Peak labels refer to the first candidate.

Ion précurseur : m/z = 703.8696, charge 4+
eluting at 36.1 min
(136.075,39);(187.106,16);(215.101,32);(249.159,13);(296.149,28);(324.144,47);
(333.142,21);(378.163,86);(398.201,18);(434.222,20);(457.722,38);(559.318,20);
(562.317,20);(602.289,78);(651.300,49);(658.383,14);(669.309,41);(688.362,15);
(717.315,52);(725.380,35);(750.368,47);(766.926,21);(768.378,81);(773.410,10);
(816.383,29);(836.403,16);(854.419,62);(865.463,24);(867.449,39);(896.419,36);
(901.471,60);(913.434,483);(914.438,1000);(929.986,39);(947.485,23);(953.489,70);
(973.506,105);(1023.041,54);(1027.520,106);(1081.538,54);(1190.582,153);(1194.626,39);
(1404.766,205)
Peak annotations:
434.222 → y4
562.317 → y5
725.380 → y6
854.419 → y7
953.489 → y8
1081.538 → y9
1194.626 → y10
1404.766 → y12
766.926 → y13^2
901.471 → y16^2
929.986 → y17^2
973.506 → y18^2
1023.041 → y19^2
324.144 → b2
669.309 → b5
768.378 → b6
867.449 → b7
836.403 → y7-H2O
651.300 → b5-H2O
750.368 → b6-H2O
296.149 → a2
398.201 → internal-PGDK
136.075 → Y immonium
What it could be:
1) HWPFTVVSGPGDKPLIQVEYKGETK	very high
Modifications: none; Formula: C131H198N32O37; Monoisotopic mass: 2811.4596 Da; Precursor mass error: -3.6 ppm; Intensity explained: 35%; Cleavages seen: 15 of 24; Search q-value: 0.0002; Protein match: Heat shock protein 70 (PPAR00522_LOCUS20718, A0A7S0YS78); Precursor neutral mass: 2811.449 Da
Further peaks fit a co-eluting peptide: DVYIPVDYYTR (2+, m/z 702.34): b2 215.101, b3 378.163, y4 602.289, y5 717.315, y6 816.383, y7 913.434

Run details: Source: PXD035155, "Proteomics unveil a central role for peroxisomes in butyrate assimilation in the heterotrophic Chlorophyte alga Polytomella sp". The sample derives from Polytomella sp. SAG 198.80. Sample details: strain: SAG 198.80; material: cells; medium: HAP medium with acetate (1 gC/L); time: exponential growth phase. For digestion, trypsin was used. Instrument used: Q Exactive HF.